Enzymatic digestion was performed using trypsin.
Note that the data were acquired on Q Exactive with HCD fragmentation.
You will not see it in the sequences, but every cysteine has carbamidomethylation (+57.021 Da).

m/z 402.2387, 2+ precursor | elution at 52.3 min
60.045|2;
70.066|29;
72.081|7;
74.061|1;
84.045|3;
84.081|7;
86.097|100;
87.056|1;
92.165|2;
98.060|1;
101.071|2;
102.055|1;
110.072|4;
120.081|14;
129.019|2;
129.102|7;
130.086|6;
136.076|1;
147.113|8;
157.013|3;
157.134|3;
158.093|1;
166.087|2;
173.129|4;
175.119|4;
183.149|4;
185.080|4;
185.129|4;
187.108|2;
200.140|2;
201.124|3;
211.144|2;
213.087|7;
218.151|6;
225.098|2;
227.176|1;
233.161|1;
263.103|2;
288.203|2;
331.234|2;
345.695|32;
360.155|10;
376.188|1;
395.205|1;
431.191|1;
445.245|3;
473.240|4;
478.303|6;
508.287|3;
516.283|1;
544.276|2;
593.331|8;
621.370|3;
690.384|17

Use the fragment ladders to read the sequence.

A neutral mass of 802.463 Da follows from the precursor at m/z 402.2387 with charge 2+.

y fragments, read from the C-terminus, starting with one water and one proton (19.018):
y1 147.113: +128.095 = K
y2 218.151: +71.038 = A
y3 331.234: +113.083 = L/I
y4 478.303: +147.069 = F
y5 593.331: +115.028 = D
y6 690.384: +97.053 = P
From the last y ion to the intact peptide (MH+): 113.09 = L/I

In the b series, reading runs from the N-terminus and begins at a proton (1.007):
b2 211.144: +210.137 = a gap (could be L/I + P, in either order)
b4 473.240: +262.096 = a gap (could be D + F, or M + M, in either order)
Remaining mass between the last b ion and MH+ - H2O: 312.22 = tentatively R + R

LPDFIAK, calculated mass 802.459 Da, is the peptide that was matched. The masses do not tell L from I, so that choice is not read from the ladders.

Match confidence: confident
Ion assignments:
70.066 → imm. P
84.081 → imm. K-NH3
86.097 → imm. L/I
120.081 → imm. F
129.102 → y1-H2O
130.086 → y1-NH3
147.113 → y1
157.134 → internal IA-CO
183.149 → a2
185.129 → internal IA
200.140 → y2-H2O
201.124 → y2-NH3
211.144 → b2
213.087 → internal PD
218.151 → y2
263.103 → internal DF
331.234 → y3
345.695 → y6^2+
360.155 → internal PDF
376.188 → internal DFI
445.245 → a4
473.240 → b4
478.303 → y4
544.276 → internal PDFIA
593.331 → y5
690.384 → y6